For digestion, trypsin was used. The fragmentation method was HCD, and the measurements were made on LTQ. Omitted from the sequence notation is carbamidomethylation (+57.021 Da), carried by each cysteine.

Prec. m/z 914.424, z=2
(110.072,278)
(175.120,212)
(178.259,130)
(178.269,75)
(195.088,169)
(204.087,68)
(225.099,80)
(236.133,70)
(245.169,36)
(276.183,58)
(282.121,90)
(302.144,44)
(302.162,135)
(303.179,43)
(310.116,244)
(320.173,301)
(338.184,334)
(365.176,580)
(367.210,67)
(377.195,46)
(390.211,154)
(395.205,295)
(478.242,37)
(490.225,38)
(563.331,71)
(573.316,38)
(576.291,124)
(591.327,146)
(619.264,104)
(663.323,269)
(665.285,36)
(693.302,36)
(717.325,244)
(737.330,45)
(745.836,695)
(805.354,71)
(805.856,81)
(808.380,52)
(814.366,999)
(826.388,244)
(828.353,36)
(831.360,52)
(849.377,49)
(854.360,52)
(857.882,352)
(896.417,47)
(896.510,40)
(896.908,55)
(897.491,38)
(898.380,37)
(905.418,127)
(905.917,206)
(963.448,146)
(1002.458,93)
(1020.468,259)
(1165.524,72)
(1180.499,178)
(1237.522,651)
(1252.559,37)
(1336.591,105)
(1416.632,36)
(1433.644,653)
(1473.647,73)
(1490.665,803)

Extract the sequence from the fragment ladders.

The 2+ precursor ion, m/z 914.424, has neutral mass 1826.833 Da.

y series, reading in from the C-terminus, initial value water plus a proton (19.018):
y1 175.120: +156.102 = R
y2 303.179: +128.059 = Q
y3 390.211: +87.032 = S
y4 576.291: +186.080 = W
y5 663.323: +87.032 = S
y6 826.388: +163.065 = Y
y7 963.448: +137.060 = H
y8 1020.468: +57.020 = G
y9 1180.499: +160.031 = C(+57.02)
y10 1237.522: +57.023 = G
y11 1336.591: +99.069 = V
y12 1433.644: +97.053 = P
y13 1490.665: +57.021 = G
The whole peptide (MH+) lies 337.18 above the last y ion, matching a gap (residues unknown)

b ladder, starting at 1.007 for a proton, read from the N-terminus:
b? 338.184: +337.177 = a gap (residues unknown)
b? 395.205: +57.021 = G
b? 591.327: +196.122 = a gap consistent with P + V
b? 808.380: +217.053 = a gap consistent with C(+57.02) + G
b? 1002.458: +194.078 = a gap consistent with G + H
b? 1165.524: +163.066 = Y
b? 1252.559: +87.035 = S

These steps get as far as <337.177>GPVGCGHYSWSQR, leaving the gaps open.

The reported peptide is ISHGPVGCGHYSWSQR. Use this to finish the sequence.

- ISH: calculated 337.175, observed 337.177
Whole peptide: calculated 1826.827 Da, measured 1826.833.

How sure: firm
Peaks accounted for: y14++ at 814.366; y13 at 1490.665; y13++ at 745.836; y12 at 1433.644; y10 at 1237.522; y15++ at 857.882; b3 at 338.184; b3-H2O at 320.173; b4 at 395.205; H immonium at 110.072; y5 at 663.323; y8 at 1020.468; y12++ at 717.325; y6 at 826.388; y1 at 175.120; precursor-NH3++ at 905.917; y9 at 1180.499; internal-HG at 195.088; y3 at 390.211; y7 at 963.448; b6 at 591.327; precursor-H2O++ at 905.418; y4 at 576.291; y11 at 1336.591; y10++ at 619.264; b10 at 1002.458; internal-SHG at 282.121; y14-NH3++ at 805.856; internal-SH at 225.099; y13-NH3 at 1473.647; b11 at 1165.524; a6 at 563.331; y14-H2O++ at 805.354; a4 at 367.210; b8 at 808.380; y15-NH3++ at 849.377; b4-H2O at 377.195; y13-NH3++ at 737.330; y2 at 303.179; b6-H2O at 573.316; b12 at 1252.559